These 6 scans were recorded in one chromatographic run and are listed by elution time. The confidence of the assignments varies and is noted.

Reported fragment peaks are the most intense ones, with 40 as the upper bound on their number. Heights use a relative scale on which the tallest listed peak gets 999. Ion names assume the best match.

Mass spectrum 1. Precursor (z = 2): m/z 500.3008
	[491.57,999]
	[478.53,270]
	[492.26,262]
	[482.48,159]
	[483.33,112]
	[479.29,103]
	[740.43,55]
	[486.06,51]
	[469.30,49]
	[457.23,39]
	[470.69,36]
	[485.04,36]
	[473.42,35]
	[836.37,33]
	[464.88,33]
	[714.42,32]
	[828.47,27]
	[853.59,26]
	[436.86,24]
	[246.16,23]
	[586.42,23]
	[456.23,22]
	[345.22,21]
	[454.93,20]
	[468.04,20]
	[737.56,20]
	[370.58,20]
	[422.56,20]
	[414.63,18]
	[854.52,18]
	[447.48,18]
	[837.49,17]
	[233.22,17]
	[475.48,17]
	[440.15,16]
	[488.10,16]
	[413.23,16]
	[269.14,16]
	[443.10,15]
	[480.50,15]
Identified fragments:
- y(2) +VK, 246.16
- y(3) +V, 345.22
- y(4) +Q, 473.42
- y(5) +I, 586.42
- y(6) +Q, 714.42
- y(7) +N, 828.47
- b(7), 853.59
- y(4)-NH3, 456.23
- b(2)-NH3, 269.14
- b(7)-NH3, 836.37
- p-H2O++, 491.57
- p-NH3++, 492.26
- b(7)-NH3 M+1, 837.49
- b(7) M+1, 854.52
Proposed sequence: (carb)-KNQIQVVK (confidence 60%); K(carb)NQIQVVK (confidence 15%)
Positional isomers that this scan does not fully resolve.

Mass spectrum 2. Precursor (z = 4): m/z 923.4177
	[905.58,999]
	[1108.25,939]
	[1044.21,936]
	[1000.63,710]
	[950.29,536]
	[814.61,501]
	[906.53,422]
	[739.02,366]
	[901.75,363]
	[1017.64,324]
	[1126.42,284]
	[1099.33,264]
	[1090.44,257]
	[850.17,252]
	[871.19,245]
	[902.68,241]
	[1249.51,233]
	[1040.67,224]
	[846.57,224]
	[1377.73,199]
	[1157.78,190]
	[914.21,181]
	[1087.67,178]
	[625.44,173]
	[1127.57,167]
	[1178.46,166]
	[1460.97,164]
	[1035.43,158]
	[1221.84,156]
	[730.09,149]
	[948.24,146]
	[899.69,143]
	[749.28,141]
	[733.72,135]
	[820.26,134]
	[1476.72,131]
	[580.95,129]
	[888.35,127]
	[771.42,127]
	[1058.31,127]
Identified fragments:
- y(7), 771.42
- y(15)++, 814.61
- y(16)++ +A, 850.17
- y(18)++ +AE, 950.29
- y(19)++ +T, 1000.63
- y(20)++ +S, 1044.21
- y(21)++ +Q, 1108.25
- y(23)++ +QV, 1221.84
- y(30)+++, 1058.31
- y(31)+++ +S, 1087.67
- b(7), 749.28
- b(8) +A, 820.26
- b(11) +KTE, 1178.46
- b(12) +A, 1249.51
- b(13) +Q, 1377.73
- b(14) +V, 1476.72
- b(14)++, 739.02
- b(16)++ +QS, 846.57
- b(28)++, 1460.97
- b(30)+++ +QA, 1040.67
- b(32)+++ +QE, 1126.42
- y(17)-H2O++, 905.58
- y(21)-H2O++, 1099.33
- b(12)++ or y(6)-H2O, 625.44
- y(10) or y(22)++, 1157.78
Proposed sequence: (carb)-GSDESDDAKTEAQVQSTAEAGQDVAKEEQAQEPAK (confidence 80%)

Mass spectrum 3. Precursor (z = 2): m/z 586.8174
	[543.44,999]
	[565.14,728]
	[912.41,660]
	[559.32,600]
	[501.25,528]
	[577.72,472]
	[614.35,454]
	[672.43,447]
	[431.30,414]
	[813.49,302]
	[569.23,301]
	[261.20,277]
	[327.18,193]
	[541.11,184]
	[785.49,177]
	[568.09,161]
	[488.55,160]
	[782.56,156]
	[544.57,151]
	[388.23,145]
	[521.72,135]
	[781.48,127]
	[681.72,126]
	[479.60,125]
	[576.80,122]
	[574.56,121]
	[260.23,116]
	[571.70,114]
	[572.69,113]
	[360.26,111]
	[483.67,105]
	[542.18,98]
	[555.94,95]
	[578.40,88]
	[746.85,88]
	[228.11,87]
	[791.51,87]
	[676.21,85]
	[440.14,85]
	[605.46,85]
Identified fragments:
- y(2) +NK, 261.20
- y(3) +V, 360.26
- y(4) +A, 431.30
- y(5) +Q, 559.32
- y(6) +I, 672.43
- y(7) +L, 785.49
- b(2) +(carb)-SE, 260.23
- b(3) +Q, 388.23
- b(4) +L, 501.25
- b(5) +I, 614.35
- b(7) +QA, 813.49
- b(8) +V, 912.41
- p-H2O++, 577.72
Proposed sequence: (carb)-SEQLIQAVNK (confidence 90%)
Mods: carbamylation on the N-terminus; Backbone bonds with an ion: 7 of 9; Species: Bacillus subtilis

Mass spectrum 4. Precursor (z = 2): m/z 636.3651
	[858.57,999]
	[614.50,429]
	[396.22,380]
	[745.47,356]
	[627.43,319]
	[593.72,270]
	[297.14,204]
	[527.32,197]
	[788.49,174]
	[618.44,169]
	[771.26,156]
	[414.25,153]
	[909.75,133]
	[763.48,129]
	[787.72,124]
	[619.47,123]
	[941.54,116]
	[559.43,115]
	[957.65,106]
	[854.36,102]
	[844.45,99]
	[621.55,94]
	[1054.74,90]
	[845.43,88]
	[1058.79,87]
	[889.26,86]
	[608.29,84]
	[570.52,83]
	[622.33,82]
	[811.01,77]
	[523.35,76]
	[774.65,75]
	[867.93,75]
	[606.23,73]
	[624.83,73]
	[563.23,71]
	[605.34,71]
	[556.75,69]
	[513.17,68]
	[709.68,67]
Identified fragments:
- y(5), 559.43
- y(7) +DA, 745.47
- y(8) +I, 858.57
- y(9) +V, 957.65
- y(10) +T, 1058.79
- b(4), 414.25
- b(5) +I, 527.32
- b(9), 941.54
- b(10) +I, 1054.74
- b(3)-H2O, 297.14
- b(4)-H2O, 396.22
- p-H2O++, 627.43
Proposed sequence: (carb)-GITVIDADIIAK (confidence 75%)

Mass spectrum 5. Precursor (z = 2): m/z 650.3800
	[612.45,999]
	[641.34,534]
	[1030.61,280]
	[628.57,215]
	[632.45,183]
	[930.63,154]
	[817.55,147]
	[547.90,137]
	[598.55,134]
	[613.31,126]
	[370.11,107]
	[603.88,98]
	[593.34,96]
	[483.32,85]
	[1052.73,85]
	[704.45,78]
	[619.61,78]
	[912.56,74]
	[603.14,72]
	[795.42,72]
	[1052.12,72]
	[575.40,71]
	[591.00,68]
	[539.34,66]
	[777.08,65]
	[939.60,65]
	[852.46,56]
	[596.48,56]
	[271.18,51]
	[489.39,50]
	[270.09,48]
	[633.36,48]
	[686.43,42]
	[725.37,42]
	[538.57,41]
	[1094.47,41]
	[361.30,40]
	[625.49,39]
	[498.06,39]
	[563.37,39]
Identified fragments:
- y(3) +LTK, 361.30
- y(5) +DV, 575.40
- y(6) +E, 704.45
- y(7) +I, 817.55
- y(8) +L, 930.63
- y(11)++ +VGV, 593.34
- b(3) +(carb)-AVG, 271.18
- b(4) +V, 370.11
- b(5) +L, 483.32
- b(6) +I, 596.48
- b(7) +E, 725.37
- b(9) +DV, 939.60
- b(10) +L, 1052.73
- y(6)-H2O, 686.43
- y(8)-H2O, 912.56
- p-H2O++, 641.34
Proposed sequence: (carb)-AVGVLIEDVLTK (confidence 90%)
Mods: carbamylation on the N-terminus; Backbone bonds with an ion: 8 of 11; Species: Bacillus subtilis

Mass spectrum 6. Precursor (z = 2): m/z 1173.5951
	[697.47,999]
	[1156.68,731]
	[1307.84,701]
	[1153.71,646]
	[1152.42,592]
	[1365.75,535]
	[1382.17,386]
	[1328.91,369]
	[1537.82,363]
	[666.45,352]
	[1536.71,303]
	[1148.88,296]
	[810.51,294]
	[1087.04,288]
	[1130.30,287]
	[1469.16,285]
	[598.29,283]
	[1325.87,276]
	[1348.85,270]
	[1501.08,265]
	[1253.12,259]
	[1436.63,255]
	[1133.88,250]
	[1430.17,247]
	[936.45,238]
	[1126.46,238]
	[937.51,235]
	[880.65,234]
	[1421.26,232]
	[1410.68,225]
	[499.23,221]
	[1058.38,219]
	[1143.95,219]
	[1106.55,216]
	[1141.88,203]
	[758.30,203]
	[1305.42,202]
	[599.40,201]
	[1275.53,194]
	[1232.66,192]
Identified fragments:
- y(6), 666.45
- y(9) +GNV, 936.45
- y(12) +EEI, 1307.84
- y(15) +GDG, 1536.71
- b(4), 499.23
- b(5) +V, 598.29
- b(6) +V, 697.47
- b(7) +I, 810.51
- b(13), 1410.68
- y(15) M+1, 1537.82
Proposed sequence: (carb)-DVLQVVIGDGEEIGNVFTSSPK (confidence 40%)

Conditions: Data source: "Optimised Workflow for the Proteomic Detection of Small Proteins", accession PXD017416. Taxon: Bacillus subtilis subsp. subtilis str. 168. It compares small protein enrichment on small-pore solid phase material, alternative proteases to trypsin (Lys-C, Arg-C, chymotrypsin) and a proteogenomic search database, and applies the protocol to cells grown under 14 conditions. Experimental condition: strain: 168 trp+; material: cells; extract: Lys-C digest; method: LTQ Orbitrap Elite, CID. Proteolysis: trypsin. MS2 fragmentation method: CID. Fragment m/z values are accurate only to about 0.5.